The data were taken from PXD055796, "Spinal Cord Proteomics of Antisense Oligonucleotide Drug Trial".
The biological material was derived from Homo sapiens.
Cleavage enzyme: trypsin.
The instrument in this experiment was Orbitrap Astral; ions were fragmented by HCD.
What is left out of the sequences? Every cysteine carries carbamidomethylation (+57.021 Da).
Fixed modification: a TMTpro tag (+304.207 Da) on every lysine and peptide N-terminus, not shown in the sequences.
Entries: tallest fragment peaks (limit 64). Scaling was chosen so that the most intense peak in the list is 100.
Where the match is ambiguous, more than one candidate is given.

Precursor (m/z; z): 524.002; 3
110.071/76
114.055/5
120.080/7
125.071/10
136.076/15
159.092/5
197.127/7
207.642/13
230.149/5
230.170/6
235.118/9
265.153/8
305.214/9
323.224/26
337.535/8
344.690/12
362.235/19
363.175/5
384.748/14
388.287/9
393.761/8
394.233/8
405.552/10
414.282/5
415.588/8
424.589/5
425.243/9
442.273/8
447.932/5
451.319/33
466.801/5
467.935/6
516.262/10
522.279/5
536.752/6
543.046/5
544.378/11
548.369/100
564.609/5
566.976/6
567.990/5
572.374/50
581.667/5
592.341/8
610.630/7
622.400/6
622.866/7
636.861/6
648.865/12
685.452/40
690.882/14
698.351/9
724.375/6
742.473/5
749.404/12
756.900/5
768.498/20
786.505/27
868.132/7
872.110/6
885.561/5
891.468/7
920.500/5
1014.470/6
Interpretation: GPIITVHPK
Estimated confidence: near certain, 99%
Modified residues: only the fixed ones
Molecular formula: C61[13C]14H126N14[15N]4O17
Theoretical neutral mass: 1568.9899 Da
Matched intensity: 50%
Bonds covered: 7 of 8
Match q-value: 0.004
From protein: Epididymis-specific alpha-mannosidase (MAN2B2, Q9Y2E5)
Observed mass: 1568.984 Da
Residues whose order the peaks leave open: P2-I3
Identified fragments:
H immonium	110.071
int. HP	235.118
cleaved tag	305.214
b1	362.235
y1	451.319
a3	544.378
y2	548.369
b3	572.374
b4	685.452
b5-18	768.498
b5	786.505
b6	885.561